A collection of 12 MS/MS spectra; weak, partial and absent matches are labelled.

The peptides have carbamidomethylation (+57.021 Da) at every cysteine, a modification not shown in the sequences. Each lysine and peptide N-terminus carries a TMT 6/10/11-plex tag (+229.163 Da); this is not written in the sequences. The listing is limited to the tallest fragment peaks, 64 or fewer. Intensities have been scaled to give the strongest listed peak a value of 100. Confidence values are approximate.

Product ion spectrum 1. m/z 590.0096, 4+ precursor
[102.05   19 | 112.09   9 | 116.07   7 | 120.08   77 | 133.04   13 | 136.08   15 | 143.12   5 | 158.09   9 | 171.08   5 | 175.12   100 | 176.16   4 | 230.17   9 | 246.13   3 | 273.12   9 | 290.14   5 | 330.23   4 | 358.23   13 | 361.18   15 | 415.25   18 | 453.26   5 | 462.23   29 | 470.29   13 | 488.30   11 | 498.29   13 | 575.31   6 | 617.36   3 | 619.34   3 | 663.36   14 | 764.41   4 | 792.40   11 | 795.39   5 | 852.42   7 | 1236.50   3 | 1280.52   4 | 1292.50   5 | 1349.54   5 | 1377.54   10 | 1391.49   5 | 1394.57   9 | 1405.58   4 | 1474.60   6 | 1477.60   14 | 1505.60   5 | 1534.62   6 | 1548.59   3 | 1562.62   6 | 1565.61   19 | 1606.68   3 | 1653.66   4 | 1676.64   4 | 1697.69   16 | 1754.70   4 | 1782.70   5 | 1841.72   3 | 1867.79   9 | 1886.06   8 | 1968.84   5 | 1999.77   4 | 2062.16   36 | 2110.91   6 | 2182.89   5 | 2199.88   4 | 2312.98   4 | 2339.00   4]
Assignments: -
Matches: unknown
Neutral mass: 2356.009 Da

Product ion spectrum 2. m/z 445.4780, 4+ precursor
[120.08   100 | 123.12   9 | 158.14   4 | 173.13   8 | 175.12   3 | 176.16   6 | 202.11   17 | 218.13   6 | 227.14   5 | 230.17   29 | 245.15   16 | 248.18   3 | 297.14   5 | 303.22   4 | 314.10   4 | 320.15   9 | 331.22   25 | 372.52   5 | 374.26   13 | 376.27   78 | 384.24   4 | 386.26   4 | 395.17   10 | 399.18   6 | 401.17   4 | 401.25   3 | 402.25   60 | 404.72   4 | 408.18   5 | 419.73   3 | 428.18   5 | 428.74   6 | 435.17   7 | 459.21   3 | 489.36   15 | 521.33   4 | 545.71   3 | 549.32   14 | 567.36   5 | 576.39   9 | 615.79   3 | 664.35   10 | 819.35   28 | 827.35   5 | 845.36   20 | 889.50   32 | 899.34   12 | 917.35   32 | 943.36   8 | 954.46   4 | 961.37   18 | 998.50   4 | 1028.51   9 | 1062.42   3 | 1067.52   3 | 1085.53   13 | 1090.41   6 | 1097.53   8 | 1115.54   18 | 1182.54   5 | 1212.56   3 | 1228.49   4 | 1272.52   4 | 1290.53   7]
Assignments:
  376.27 y(1) +K
  489.36 y(2) +I
  576.39 y(3) +S
  1028.51 y(7)
  1115.54 y(8) +S
  615.79 y(9)++ +D
  331.22 b(1) +T
  402.25 b(2) +A
  549.32 b(3) +F
  664.35 b(4) +D
  961.37 b(7) +SGD(+37.95)
  1090.41 b(8) +E
  1290.53 b(10) +LS
  401.25 y(5)-NH3++
  954.46 y(6)-NH3
  1097.53 y(8)-H2O
  1212.56 y(9)-H2O
  384.24 b(2)-H2O
  943.36 b(7)-H2O
  1272.52 b(10)-H2O
  303.22 a(1)
  374.26 a(2)
  521.33 a(3)
  1062.42 a(8)
  120.08 F immonium
  230.17 tag ion
Matches: {"TAFDSGDELSIK plus a calcium ion in place of two protons (+37.947 Da), site not determined": 0.90}
Source protein: Histidine kinase/HSP90-like ATPase domain-containing protein (NEMVEDRAFT_v1g181671, A7RT97); Residues: 127-138; Neutral mass: 1777.883 Da

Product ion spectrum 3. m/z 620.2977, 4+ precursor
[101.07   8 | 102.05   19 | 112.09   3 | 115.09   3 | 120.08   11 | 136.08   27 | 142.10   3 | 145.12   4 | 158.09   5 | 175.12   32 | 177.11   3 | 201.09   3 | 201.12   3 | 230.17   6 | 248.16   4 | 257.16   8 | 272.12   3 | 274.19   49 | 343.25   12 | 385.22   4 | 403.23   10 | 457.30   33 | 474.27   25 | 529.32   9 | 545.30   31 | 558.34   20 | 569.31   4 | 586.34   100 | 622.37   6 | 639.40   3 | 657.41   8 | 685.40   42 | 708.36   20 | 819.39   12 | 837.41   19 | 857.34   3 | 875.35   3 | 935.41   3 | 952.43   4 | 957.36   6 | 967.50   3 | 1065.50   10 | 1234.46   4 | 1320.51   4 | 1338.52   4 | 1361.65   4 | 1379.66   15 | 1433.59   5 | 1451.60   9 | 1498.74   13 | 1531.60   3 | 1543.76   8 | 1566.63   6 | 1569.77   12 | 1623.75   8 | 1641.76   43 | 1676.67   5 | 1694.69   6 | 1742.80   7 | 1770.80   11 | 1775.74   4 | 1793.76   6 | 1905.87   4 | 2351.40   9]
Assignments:
  175.12 y(1) +R
  274.19 y(2) +V
  403.23 y(3) +E
  474.27 y(4) +A
  545.30 y(5) +A
  708.36 y(6) +Y
  837.41 y(7) +E
  952.43 y(8) +D
  1566.63 y(13)
  1694.69 y(14) +Q
  1793.76 y(15) +V
  343.25 b(1) +L
  457.30 b(2) +N
  586.34 b(3) +E
  685.40 b(4) +V
  1065.50 b(7) +VQD(+37.95)
  1379.66 b(10) +LSN
  1641.76 b(12) +FD
  1770.80 b(13) +E
  158.09 y(1)-NH3
  257.16 y(2)-NH3
  385.22 y(3)-H2O
  819.39 y(7)-H2O
  935.41 y(8)-NH3
  1676.67 y(14)-H2O
  1775.74 y(15)-H2O
  569.31 b(3)-NH3
  1361.65 b(10)-H2O
  1623.75 b(12)-H2O
  558.34 a(3)
  657.41 a(4)
  1742.80 a(13)
  201.09 int AE
  201.12 int LS
  272.12 int AAE
  101.07 Q immonium
  102.05 E immonium
  112.09 R-NH3 immonium
  120.08 F immonium
  136.08 Y immonium
  230.17 tag ion
Matches: {"LNEVVQDLSNFDEYAAEVR with a calcium ion in place of two protons (+37.947 Da) (unlocalised)": 0.90}
Source protein: V-type proton ATPase subunit H (NEMVEDRAFT_v1g164874, A7S0D1); Residues: 317-335; Neutral mass: 2477.162 Da

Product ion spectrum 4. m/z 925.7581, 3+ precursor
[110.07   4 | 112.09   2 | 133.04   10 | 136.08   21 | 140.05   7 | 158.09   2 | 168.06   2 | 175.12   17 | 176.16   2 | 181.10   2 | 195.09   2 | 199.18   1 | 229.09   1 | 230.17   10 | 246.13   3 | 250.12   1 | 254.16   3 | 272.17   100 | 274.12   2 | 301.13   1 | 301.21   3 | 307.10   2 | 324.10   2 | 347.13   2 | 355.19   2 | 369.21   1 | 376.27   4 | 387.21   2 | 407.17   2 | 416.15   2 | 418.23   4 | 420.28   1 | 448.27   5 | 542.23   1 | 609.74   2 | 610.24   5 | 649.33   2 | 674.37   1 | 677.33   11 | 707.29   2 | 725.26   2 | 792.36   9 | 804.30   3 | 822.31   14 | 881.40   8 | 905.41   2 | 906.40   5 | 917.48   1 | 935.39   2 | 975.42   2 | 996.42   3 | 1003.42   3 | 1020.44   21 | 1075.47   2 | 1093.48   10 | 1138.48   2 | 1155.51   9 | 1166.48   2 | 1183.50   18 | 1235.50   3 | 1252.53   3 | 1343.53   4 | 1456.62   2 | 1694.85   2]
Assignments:
  175.12 y(1) +R
  272.17 y(2) +P
  881.40 y(7)
  996.42 y(8) +N(+0.98)
  1093.48 y(9) +P
  418.23 b(2) +GM
  677.33 b(4) +CV
  792.36 b(5) +D
  906.40 b(6) +N
  1020.44 b(7) +N
  1183.50 b(8) +Y
  1343.53 b(9) +C
  1456.62 b(10) +L
  158.09 y(1)-NH3
  254.16 y(2)-H2O
  1075.47 y(9)-H2O
  1003.42 b(7)-NH3
  1166.48 b(8)-NH3
  649.33 a(4)
  1155.51 a(8)
  195.09 int GH
  229.09 int NN
  246.13 int CL-CO
  274.12 int CL
  301.13 int HY
  324.10 int YC
  387.21 int CLL
  407.17 int PN(+0.98)GH
  416.15 int YHD
  707.29 int PN(+0.98)GHYH
  110.07 H immonium
  112.09 R-NH3 immonium
  133.04 C(cam) immonium
  136.08 Y immonium
  230.17 tag ion
Matches: {"GMCVDNNYCLLLPN(+0.98)GHYHDPR": 0.99}
Modified residues: deamidation on N14; Theoretical neutral mass: 2774.2566 Da; Neutral mass: 2774.252 Da

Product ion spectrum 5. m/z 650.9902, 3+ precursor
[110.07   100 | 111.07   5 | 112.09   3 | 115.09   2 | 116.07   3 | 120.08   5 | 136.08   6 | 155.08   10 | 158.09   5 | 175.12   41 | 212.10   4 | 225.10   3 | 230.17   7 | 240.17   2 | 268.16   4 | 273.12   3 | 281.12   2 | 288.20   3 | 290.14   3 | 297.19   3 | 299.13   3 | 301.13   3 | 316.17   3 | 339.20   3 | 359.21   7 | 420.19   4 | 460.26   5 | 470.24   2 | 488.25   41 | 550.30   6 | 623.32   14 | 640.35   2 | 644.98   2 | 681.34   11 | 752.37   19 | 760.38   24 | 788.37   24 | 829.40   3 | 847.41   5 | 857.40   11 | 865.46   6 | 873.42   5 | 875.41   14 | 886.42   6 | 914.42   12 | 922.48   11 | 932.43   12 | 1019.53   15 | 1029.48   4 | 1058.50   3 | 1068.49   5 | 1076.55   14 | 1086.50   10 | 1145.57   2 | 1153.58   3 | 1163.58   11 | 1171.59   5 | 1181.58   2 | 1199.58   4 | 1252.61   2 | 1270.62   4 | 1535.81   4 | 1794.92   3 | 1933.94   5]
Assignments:
  175.12 y(1) +R
  290.14 y(2) +D
  550.30 y(4) +LF
  681.34 y(5) +M
  752.37 y(6) +A
  865.46 y(7) +L
  922.48 y(8) +G
  1019.53 y(9) +P
  1076.55 y(10) +G
  1163.58 y(11) +S
  359.21 b(1) +E
  488.25 b(2) +E
  788.37 b(4) +YH
  875.41 b(5) +S
  932.43 b(6) +G
  1029.48 b(7) +P
  1086.50 b(8) +G
  1199.58 b(9) +L
  1270.62 b(10) +A
  158.09 y(1)-NH3
  273.12 y(2)-NH3
  420.19 y(3)-NH3
  1145.57 y(11)-H2O
  470.24 b(2)-H2O
  857.40 b(5)-H2O
  914.42 b(6)-H2O
  1068.49 b(8)-H2O
  1181.58 b(9)-H2O
  1252.61 b(10)-H2O
  460.26 a(2)
  623.32 a(3)
  760.38 a(4)
  847.41 a(5)
  1058.50 a(8)
  1171.59 a(9)
  644.98 p-H2O+++
  155.08 int GP
  212.10 int GPG
  225.10 int HS
  268.16 int PGL
  299.13 int SGPG
  301.13 int YH
  316.17 int LAM
  339.20 int PGLA
  110.07 H immonium
  112.09 R-NH3 immonium
  120.08 F immonium
  136.08 Y immonium
  230.17 tag ion
  111.07 H immonium isotope
Matches: {"EEYHSGPGLAMLFDR": 0.75, "something unlisted": 0.25}
Neutral mass: 1949.949 Da

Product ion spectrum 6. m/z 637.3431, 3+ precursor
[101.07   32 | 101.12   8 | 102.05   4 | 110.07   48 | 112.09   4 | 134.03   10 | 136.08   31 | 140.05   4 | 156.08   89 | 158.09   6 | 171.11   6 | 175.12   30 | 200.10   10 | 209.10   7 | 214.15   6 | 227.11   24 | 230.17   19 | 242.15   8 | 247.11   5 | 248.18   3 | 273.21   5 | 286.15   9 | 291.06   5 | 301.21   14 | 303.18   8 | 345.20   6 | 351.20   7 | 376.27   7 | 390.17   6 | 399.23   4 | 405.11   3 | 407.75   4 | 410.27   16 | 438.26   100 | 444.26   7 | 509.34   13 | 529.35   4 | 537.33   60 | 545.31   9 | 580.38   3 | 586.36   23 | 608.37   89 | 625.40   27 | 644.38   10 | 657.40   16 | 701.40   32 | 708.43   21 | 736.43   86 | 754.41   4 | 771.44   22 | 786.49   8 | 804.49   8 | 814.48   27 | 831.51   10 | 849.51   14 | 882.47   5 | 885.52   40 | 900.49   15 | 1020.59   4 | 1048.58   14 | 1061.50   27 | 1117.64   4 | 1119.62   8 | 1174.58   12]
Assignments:
  175.12 y(1) +R
  303.18 y(2) +Q
  529.35 y(4) +LL
  586.36 y(5) +G
  657.40 y(6) +A
  771.44 y(7) +N
  900.49 y(8) +E
  301.21 b(1) +A
  438.26 b(2) +H
  537.33 b(3) +V
  608.37 b(4) +A
  736.43 b(5) +Q
  849.51 b(6) +L
  158.09 y(1)-NH3
  286.15 y(2)-NH3
  399.23 y(3)-NH3
  754.41 y(7)-NH3
  882.47 y(8)-H2O
  273.21 a(1)
  410.27 a(2)
  509.34 a(3)
  580.38 a(4)
  708.43 a(5)
  171.11 int VA
  200.10 int AQ
  214.15 int QL-CO
  242.15 int QL
  101.07 Q immonium
  102.05 E immonium
  110.07 H immonium
  112.09 R-NH3 immonium
  230.17 tag ion
Matches: {"AHVAQLCENAGLLQR at M+1": 0.60, "something unlisted": 0.40}
Neutral mass: 1909.007 Da (M+1 peak)

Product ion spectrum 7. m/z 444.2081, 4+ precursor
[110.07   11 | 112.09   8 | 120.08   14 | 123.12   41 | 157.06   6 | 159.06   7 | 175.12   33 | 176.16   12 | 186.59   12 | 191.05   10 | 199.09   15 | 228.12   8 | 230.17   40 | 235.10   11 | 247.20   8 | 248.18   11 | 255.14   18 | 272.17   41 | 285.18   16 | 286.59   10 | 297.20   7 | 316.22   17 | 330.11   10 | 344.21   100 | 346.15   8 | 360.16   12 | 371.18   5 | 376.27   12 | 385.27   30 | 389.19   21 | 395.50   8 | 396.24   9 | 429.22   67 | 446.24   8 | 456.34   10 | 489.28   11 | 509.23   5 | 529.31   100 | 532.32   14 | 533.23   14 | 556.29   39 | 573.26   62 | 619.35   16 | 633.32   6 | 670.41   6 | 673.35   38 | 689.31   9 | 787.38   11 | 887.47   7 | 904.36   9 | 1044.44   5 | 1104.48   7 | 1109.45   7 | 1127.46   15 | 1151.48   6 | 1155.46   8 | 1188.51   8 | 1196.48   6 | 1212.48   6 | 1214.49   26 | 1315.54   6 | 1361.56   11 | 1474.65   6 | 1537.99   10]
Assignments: -
Matches: no reliable match
Neutral mass: 1772.803 Da

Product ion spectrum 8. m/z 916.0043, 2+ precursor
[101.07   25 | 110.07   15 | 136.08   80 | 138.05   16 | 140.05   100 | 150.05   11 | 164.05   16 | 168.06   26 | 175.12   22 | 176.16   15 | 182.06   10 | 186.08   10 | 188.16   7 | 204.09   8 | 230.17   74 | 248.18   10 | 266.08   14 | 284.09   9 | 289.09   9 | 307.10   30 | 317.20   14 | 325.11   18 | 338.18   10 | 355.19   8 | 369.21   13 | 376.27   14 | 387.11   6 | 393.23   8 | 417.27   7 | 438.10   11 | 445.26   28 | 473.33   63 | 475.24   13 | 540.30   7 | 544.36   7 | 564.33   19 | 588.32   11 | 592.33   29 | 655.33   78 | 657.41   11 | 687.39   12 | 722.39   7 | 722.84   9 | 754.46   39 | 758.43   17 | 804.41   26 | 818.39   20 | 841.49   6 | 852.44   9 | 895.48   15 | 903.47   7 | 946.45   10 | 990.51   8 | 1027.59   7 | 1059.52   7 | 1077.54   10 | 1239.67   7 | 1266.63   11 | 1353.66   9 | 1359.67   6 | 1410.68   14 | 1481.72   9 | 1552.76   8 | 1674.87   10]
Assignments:
  376.27 y(1) +K
  473.33 y(2) +P
  544.36 y(3) +A
  657.41 y(4) +P(+15.99)
  754.46 y(5) +P
  841.49 y(6) +S
  1027.59 y(8) +VS
  1239.67 y(10) +PD
  317.20 b(1) +S
  445.26 b(2) +Q
  592.33 b(3) +F
  804.41 b(5) +PD
  903.47 b(6) +V
  990.51 b(7) +S
  1077.54 b(8) +S
  1059.52 b(8)-H2O
  417.27 a(2)
  564.33 a(3)
  101.07 Q immonium
  230.17 tag ion
Matches: {"SQFPDVSSPP(+15.99)APK": 0.70, "something unlisted": 0.30}
Neutral mass: 1829.994 Da

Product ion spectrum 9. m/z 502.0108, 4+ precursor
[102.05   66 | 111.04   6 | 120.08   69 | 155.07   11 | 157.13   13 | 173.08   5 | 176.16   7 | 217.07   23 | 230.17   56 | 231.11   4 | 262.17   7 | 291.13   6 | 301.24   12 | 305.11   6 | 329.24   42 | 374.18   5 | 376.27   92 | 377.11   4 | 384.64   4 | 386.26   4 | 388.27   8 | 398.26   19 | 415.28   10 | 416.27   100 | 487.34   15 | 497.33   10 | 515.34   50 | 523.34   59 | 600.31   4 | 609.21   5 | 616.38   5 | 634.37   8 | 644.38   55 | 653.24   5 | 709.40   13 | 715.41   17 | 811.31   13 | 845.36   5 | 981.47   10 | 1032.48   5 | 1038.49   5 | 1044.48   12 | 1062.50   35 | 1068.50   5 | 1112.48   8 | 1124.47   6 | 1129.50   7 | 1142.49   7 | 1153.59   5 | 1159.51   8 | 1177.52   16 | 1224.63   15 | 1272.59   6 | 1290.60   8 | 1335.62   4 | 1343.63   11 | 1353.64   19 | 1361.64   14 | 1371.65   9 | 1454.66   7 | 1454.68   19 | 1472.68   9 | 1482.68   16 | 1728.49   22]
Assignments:
  376.27 y(1) +K
  523.34 y(2) +F
  262.17 y(2)++
  709.40 y(4) +GE
  1177.52 y(8)
  1290.60 y(9) +L
  1361.64 y(10) +A
  329.24 b(1) +V
  416.27 b(2) +S
  515.34 b(3) +V
  644.38 b(4) +E
  715.41 b(5) +A
  981.47 b(7) +LD(+37.95)
  1068.50 b(8) +S
  1353.64 b(11) +LDG
  1482.68 b(12) +E
  634.37 y(3)-H2O
  1159.51 y(8)-H2O
  1272.59 y(9)-H2O
  1343.63 y(10)-H2O
  1472.68 y(11)-H2O
  398.26 b(2)-H2O
  497.33 b(3)-H2O
  1335.62 b(11)-H2O
  301.24 a(1)
  388.27 a(2)
  487.34 a(3)
  616.38 a(4)
  1454.68 a(12)
  102.05 E immonium
  120.08 F immonium
  230.17 tag ion
Matches: {"VSVEALDSLDGEFK and a calcium ion in place of two protons (+37.947 Da), position not fixed by the fragments": 0.90}
Neutral mass: 2004.014 Da

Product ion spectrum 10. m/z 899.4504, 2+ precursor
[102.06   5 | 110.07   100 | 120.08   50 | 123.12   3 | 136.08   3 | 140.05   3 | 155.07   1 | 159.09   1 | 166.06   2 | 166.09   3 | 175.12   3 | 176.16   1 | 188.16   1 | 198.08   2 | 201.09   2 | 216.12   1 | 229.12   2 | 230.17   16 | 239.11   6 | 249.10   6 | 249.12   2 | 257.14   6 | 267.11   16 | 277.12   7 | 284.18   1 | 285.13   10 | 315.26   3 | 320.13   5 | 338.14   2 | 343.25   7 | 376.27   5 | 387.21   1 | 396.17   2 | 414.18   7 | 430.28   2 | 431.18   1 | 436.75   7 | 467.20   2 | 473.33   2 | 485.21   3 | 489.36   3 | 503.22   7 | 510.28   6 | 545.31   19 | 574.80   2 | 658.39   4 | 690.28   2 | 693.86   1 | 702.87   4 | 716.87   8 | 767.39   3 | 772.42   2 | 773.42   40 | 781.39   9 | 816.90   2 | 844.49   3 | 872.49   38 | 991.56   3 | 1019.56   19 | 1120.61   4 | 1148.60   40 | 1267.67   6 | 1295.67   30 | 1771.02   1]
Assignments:
  166.09 y(1) +F
  503.22 y(4) +HEA
  343.25 b(1) +L
  430.28 b(2) +S
  545.31 b(3) +D
  658.39 b(4) +I
  773.42 b(5) +D
  872.49 b(6) +V
  1019.56 b(7) +F
  1148.60 b(8) +E
  1295.67 b(9) +F
  716.87 b(10)++ +H
  781.39 b(11)++ +E
  816.90 b(12)++ +A
  485.21 y(4)-H2O
  315.26 a(1)
  844.49 a(6)
  991.56 a(7)
  1120.61 a(8)
  1267.67 a(9)
  201.09 int EA
  229.12 int DI
  239.11 int HE-CO
  249.10 int HE-H2O
  249.12 int FE-CO
  257.14 int FH-CO
  267.11 int HE
  277.12 int FE
  285.13 int FH
  320.13 int HEA-H2O
  338.14 int HEA
  396.17 int EFH-H2O
  414.18 int EFH
  431.18 int SDID
  102.06 E immonium
  110.07 H immonium
  120.08 F immonium
  230.17 tag ion
Matches: {"LSDIDVFEFHEAF": 0.99}
Modified residues: only the fixed ones; Theoretical neutral mass: 1796.8824 Da; Source protein: Trifunctional enzyme subunit beta, mitochondrial (NEMVEDRAFT_v1g120584, A7SJI9); Residues: 333-345; Neutral mass: 1796.886 Da

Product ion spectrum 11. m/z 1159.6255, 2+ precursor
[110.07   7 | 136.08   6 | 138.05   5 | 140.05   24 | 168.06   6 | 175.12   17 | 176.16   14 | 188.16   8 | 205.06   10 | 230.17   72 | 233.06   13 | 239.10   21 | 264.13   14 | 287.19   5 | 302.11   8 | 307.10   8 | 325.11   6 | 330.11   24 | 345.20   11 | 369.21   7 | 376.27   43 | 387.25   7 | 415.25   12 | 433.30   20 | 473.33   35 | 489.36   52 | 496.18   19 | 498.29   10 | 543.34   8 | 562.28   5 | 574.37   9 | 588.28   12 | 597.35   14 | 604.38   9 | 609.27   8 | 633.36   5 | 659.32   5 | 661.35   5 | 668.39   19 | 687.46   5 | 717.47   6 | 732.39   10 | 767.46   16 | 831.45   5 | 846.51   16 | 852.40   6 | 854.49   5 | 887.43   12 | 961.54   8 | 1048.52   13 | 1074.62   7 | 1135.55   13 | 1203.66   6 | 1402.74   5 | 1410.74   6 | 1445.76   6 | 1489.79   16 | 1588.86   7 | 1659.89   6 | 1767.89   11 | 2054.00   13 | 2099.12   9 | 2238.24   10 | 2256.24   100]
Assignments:
  376.27 y(1) +K
  473.33 y(2) +P
  574.37 y(3) +T
  687.46 y(4) +I
  345.20 b(1) +D
  588.28 b(3) +QD
  659.32 b(4) +A
  887.43 b(6) +LD
  230.17 tag ion
Matches: {"DQDALDSLASGDTIITPK": 0.90}
Modified residues: only the fixed ones; Theoretical neutral mass: 2317.2419 Da; Source protein: Dicer 1 (U3MHS9); Residues: 830-847; Neutral mass: 2317.236 Da

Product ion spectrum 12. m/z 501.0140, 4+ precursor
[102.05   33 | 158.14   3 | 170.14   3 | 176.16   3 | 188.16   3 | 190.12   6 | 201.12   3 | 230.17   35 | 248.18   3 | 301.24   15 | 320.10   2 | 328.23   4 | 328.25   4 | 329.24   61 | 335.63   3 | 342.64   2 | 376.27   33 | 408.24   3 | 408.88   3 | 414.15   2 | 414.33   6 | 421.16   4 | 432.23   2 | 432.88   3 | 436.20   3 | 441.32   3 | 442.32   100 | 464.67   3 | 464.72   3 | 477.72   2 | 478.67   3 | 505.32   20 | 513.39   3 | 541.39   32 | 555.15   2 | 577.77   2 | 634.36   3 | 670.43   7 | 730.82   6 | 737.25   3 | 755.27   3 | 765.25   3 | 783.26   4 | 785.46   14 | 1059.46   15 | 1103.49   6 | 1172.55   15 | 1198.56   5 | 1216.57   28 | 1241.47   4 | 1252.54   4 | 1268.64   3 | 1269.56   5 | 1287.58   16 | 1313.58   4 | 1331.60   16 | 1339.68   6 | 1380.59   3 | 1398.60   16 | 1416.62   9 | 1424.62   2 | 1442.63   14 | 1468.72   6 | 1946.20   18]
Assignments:
  376.27 y(1) +K
  505.32 y(2) +E
  436.20 y(5)++ +QAE(+37.96)
  1103.49 y(7) +MT
  1216.57 y(8) +I
  1331.60 y(9) +D
  730.82 y(10)++ +E
  329.24 b(1) +V
  442.32 b(2) +L
  541.39 b(3) +V
  670.43 b(4) +E
  785.46 b(5) +D
  477.72 y(6)-H2O++
  1198.56 y(8)-H2O
  1442.63 y(10)-H2O
  301.24 a(1)
  414.33 a(2)
  513.39 a(3)
  102.05 E immonium
  230.17 tag ion
Matches: {"VLVEDIMTQAEEK with a potassium ion in place of a proton (+37.956 Da) (unlocalised)": 0.90}
Source protein: VPS10 domain-containing protein (NEMVEDRAFT_v1g242499, A7S315); Neutral mass: 2000.027 Da

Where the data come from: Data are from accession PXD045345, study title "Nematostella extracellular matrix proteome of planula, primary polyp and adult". The sample under study is from Nematostella vectensis. The digestion used trypsin. What were the spectra measured on? Q Exactive.